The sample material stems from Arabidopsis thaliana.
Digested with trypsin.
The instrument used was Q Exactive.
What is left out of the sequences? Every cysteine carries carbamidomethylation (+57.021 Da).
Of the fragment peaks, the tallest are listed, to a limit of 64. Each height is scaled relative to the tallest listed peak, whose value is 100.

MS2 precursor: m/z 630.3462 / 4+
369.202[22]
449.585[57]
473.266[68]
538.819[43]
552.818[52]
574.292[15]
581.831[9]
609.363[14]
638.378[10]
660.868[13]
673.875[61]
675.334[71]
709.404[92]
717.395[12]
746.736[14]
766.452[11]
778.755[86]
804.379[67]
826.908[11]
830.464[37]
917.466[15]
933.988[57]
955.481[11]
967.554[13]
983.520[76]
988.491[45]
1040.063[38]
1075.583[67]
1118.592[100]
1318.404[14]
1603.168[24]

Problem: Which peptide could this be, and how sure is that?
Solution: ALPSALVTLREHIEALETESNPK
Assignment confidence: 98%

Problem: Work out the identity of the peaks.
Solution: y5 574.292, y6 675.334, y19+++ 717.395, y21+++ 778.755, y7 804.379, y14++ 826.908, y8 917.466, y16++ 933.988, y17++ 983.520, y9 988.491, y18++ 1040.063, y19++ 1075.583